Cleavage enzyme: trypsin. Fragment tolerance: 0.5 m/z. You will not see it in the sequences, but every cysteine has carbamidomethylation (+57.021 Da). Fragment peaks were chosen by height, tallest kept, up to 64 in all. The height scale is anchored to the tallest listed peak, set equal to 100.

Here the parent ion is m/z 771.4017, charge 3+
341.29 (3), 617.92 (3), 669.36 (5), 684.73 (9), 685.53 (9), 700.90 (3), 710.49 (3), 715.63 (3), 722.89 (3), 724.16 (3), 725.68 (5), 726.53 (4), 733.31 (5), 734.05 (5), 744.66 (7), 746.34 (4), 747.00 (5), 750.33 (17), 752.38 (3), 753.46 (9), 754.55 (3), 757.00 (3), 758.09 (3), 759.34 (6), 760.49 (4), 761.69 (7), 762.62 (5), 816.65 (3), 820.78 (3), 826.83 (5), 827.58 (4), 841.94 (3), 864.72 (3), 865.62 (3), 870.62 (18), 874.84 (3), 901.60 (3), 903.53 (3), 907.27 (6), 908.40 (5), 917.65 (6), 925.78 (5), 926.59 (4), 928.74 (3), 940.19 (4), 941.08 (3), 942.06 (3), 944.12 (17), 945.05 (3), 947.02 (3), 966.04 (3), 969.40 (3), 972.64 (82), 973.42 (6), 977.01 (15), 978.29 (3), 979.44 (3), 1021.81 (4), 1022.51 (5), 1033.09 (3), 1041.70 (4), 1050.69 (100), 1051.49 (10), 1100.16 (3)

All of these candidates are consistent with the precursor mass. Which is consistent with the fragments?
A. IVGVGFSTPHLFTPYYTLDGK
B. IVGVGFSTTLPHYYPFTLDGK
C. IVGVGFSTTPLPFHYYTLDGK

B (IVGVGFSTTLPHYYPFTLDGK). In terms of matched b and y ions, the counts are 9 for A, 12 for B and 10 for C.

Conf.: 99%
Interpreted peaks: 669.36 (y11^2) | 870.62 (y15^2) | 944.12 (y16^2 +F) | 972.64 (y17^2 +G) | 1050.69 (y19^2 +GV) | 1100.16 (y20^2 +V)